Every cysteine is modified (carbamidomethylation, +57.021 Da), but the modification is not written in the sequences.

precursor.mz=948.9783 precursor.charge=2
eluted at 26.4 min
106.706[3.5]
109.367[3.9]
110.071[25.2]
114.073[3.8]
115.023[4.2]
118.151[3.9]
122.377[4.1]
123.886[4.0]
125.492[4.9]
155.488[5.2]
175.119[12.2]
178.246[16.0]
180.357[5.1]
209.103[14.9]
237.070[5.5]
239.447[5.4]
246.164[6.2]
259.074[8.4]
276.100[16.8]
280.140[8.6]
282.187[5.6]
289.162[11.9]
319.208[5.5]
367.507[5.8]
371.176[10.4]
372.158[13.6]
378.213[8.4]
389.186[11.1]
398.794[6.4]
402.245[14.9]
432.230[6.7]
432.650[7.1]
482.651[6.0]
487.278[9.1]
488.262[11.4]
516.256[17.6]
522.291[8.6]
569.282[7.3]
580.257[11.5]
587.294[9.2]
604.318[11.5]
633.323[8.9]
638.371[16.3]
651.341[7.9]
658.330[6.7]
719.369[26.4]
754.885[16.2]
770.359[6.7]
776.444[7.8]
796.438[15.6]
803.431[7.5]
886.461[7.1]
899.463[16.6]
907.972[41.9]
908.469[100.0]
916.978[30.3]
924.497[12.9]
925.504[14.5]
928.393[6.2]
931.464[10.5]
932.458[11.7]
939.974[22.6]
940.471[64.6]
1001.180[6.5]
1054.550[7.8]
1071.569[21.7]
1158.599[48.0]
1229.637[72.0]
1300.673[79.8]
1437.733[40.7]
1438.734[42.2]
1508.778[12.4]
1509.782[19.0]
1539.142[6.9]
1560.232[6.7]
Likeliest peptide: QM(ox)LAHAASFQGTHVINR
Probability: 99%
Mods: oxidation on M2
Elemental formula: C81H129N27O24S
Monoisotopic mass: 1895.9424 Da
Precursor error: -0.2 ppm
Share of listed intensity explained: 62%
Bond coverage: 13 of 16
Neutral mass: 1895.942 Da
Order not shown by the fragments: Q1-M2, G11-T12, H13-V14
Marked peaks: y12 (1300.673); y11 (1229.637); prec-NH3²⁺ (940.471); y10 (1158.599); y13 iso1 (1438.734); y13 (1437.733); prec-CH4SO²⁺ (916.978); y13²⁺ (719.369); H immonium (110.071); prec-H2O²⁺ (939.974); y9 (1071.569); y14 iso1 (1509.782); b2 (276.100); y5 (638.371); y14²⁺ (754.885); y7 (796.438); y3 (402.245); int. AH (209.103); y8 iso1 (925.504); b3-NH3 (372.158); y8 (924.497); y14 (1508.778); y1 (175.119); y2 (289.162); b5-NH3 (580.257); b6-CH4SO (604.318); b3 (389.186); b3-H2O (371.176); int. AHA (280.140); b2-NH3 (259.074); y9-NH3 (1054.550)

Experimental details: Sampled organism(s): Prevotella intermedia ATCC 25611 = DSM 20706. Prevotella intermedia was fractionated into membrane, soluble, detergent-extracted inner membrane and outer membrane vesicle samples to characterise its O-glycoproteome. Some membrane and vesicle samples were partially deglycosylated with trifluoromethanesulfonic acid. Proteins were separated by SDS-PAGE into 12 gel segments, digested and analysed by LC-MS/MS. Sample conditions: strain: ATCC 25611. Peptides were generated by digestion with trypsin. Spectra from Orbitrap Fusion Lumos.